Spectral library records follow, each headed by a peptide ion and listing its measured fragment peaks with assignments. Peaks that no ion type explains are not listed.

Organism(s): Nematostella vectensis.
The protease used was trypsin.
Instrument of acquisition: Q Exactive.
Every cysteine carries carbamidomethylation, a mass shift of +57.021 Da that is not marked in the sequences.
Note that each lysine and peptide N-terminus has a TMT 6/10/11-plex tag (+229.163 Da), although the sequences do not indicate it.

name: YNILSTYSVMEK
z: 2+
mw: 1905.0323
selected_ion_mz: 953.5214
ions:
  - mz: 136.07
    y: 3
    label: "imm. Y"
  - mz: 230.17
    y: 100
    label: "intact tag"
  - mz: 365.24
    y: 12
    label: "a1"
  - mz: 376.27
    y: 45
    label: "y1"
  - mz: 393.23
    y: 16
    label: "b1"
  - mz: 479.28
    y: 5
    label: "a2"
  - mz: 505.32
    y: 15
    label: "y2"
  - mz: 507.27
    y: 35
    label: "b2"
  - mz: 592.36
    y: 22
    label: "a3"
  - mz: 620.36
    y: 30
    label: "b3"
  - mz: 636.36
    y: 19
    label: "y3"
  - mz: 705.45
    y: 5
    label: "a4"
  - mz: 733.44
    y: 27
    label: "b4"
  - mz: 735.42
    y: 8
    label: "y4"
  - mz: 802.46
    y: 4
    label: "b5-H2O"
  - mz: 820.47
    y: 14
    label: "b5"
  - mz: 822.45
    y: 14
    label: "y5"
  - mz: 903.51
    y: 5
    label: "b6-H2O"
  - mz: 921.53
    y: 8
    label: "b6"
  - mz: 985.51
    y: 11
    label: "y6"
  - mz: 1066.57
    y: 4
    label: "b7-H2O"
  - mz: 1084.58
    y: 8
    label: "b7"
  - mz: 1086.57
    y: 12
    label: "y7"
  - mz: 1153.60
    y: 4
    label: "b8-H2O"
  - mz: 1171.61
    y: 8
    label: "b8"
  - mz: 1173.60
    y: 32
    label: "y8"
  - mz: 1252.67
    y: 5
    label: "b9-H2O"
  - mz: 1270.68
    y: 4
    label: "b9"
  - mz: 1286.68
    y: 17
    label: "y9"
  - mz: 1399.76
    y: 6
    label: "y10"
  - mz: 1401.72
    y: 5
    label: "b10"
  - mz: 1513.80
    y: 7
    label: "y11"
  - mz: 1530.76
    y: 5
    label: "b11"
ID confidence: near certain, 99%

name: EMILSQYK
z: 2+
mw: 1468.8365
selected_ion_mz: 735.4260
ions:
  - mz: 101.07
    y: 3
    label: "imm. Q"
  - mz: 136.08
    y: 7
    label: "imm. Y"
  - mz: 230.17
    y: 100
    label: "intact tag"
  - mz: 331.22
    y: 16
    label: "a1"
  - mz: 359.21
    y: 34
    label: "b1"
  - mz: 376.27
    y: 28
    label: "y1"
  - mz: 462.26
    y: 6
    label: "a2"
  - mz: 490.25
    y: 49
    label: "b2"
  - mz: 539.34
    y: 19
    label: "y2"
  - mz: 575.34
    y: 11
    label: "a3"
  - mz: 603.33
    y: 39
    label: "b3"
  - mz: 650.37
    y: 3
    label: "y3-NH3"
  - mz: 667.39
    y: 11
    label: "y3"
  - mz: 688.42
    y: 3
    label: "a4"
  - mz: 716.42
    y: 26
    label: "b4"
  - mz: 754.43
    y: 39
    label: "y4"
  - mz: 785.44
    y: 3
    label: "b5-H2O"
  - mz: 803.45
    y: 13
    label: "b5"
  - mz: 867.51
    y: 24
    label: "y5"
  - mz: 903.51
    y: 3
    label: "a6"
  - mz: 913.50
    y: 8
    label: "b6-H2O"
  - mz: 931.51
    y: 13
    label: "b6"
  - mz: 980.59
    y: 12
    label: "y6"
  - mz: 1094.57
    y: 6
    label: "b7"
  - mz: 1111.64
    y: 14
    label: "y7"
ID confidence: near certain, 99%

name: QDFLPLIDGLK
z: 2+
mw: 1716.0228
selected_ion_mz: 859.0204
ions:
  - mz: 120.08
    y: 12
    label: "imm. F"
  - mz: 183.15
    y: 4
    label: "internal LP-CO"
  - mz: 211.14
    y: 7
    label: "internal LP"
  - mz: 230.17
    y: 72
    label: "intact tag"
  - mz: 324.23
    y: 2
    label: "internal LPL"
  - mz: 330.23
    y: 13
    label: "a1"
  - mz: 358.23
    y: 23
    label: "b1"
  - mz: 376.28
    y: 48
    label: "y1"
  - mz: 439.25
    y: 5
    label: "internal PLID"
  - mz: 473.25
    y: 93
    label: "b2"
  - mz: 489.36
    y: 8
    label: "y2"
  - mz: 496.28
    y: 2
    label: "internal PLIDG"
  - mz: 546.38
    y: 100
    label: "y3"
  - mz: 592.33
    y: 13
    label: "a3"
  - mz: 620.32
    y: 76
    label: "b3"
  - mz: 661.41
    y: 26
    label: "y4"
  - mz: 705.41
    y: 24
    label: "a4"
  - mz: 733.41
    y: 82
    label: "b4"
  - mz: 774.49
    y: 13
    label: "y5"
  - mz: 830.46
    y: 8
    label: "b5"
  - mz: 887.57
    y: 6
    label: "y6"
  - mz: 915.55
    y: 5
    label: "a6"
  - mz: 943.54
    y: 17
    label: "b6"
  - mz: 966.62
    y: 4
    label: "y7-H2O"
  - mz: 984.63
    y: 84
    label: "y7"
  - mz: 1056.63
    y: 8
    label: "b7"
  - mz: 1097.71
    y: 11
    label: "y8"
  - mz: 1171.65
    y: 26
    label: "b8"
  - mz: 1228.67
    y: 7
    label: "b9"
  - mz: 1244.78
    y: 14
    label: "y9"
  - mz: 1341.76
    y: 5
    label: "b10"
  - mz: 1359.80
    y: 9
    label: "y10"
ID confidence: near certain, 99%